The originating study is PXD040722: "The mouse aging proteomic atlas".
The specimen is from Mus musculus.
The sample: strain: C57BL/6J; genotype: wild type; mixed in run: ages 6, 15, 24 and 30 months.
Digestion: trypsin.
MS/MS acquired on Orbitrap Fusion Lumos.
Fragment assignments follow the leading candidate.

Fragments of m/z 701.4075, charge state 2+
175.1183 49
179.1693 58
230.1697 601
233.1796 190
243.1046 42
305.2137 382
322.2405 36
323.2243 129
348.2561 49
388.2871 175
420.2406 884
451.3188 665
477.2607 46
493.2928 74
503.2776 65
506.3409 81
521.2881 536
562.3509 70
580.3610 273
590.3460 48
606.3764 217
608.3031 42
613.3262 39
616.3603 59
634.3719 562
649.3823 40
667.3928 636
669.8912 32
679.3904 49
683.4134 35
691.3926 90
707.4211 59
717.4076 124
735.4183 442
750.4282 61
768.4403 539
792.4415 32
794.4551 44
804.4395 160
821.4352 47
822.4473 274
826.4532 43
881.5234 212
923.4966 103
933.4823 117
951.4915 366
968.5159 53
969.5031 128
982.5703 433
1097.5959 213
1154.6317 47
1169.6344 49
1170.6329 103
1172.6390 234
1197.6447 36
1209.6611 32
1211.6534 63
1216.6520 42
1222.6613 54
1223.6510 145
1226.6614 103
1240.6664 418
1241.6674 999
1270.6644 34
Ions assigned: 451.3188 y(1) +K[TMTpro]; 580.3610 y(2) +E; 667.3928 y(3) +S; 768.4403 y(4) +T; 881.5234 y(5) +L; 982.5703 y(6) +T; 420.2406 b(1) +[TMTpro]-D; 521.2881 b(2) +T; 634.3719 b(3) +L; 735.4183 b(4) +T; 822.4473 b(5) +S; 951.4915 b(6) +E; 562.3509 y(2)-H2O; 649.3823 y(3)-H2O; 750.4282 y(4)-H2O; 503.2776 b(2)-H2O; 616.3603 b(3)-H2O; 717.4076 b(4)-H2O; 804.4395 b(5)-H2O; 933.4823 b(6)-H2O; 493.2928 a(2); 606.3764 a(3); 707.4211 a(4); 794.4551 a(5); 923.4966 a(6); 305.2137 tag ion
Possible peptides: {"[TMTpro]-DTLTSEK[TMTpro]": "confident"}
Elemental formula: C48[13C]14H106N10[15N]4O21 | Calculated monoisotopic mass: 1400.8008 Da | Precursor error: -0.3 ppm | Share of listed intensity explained: 61% | Bonds covered: 6 of 6 | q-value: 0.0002 | From protein: Calcyclin-binding protein (Cacybp, Q9CXW3) | Stretches of unproven order: none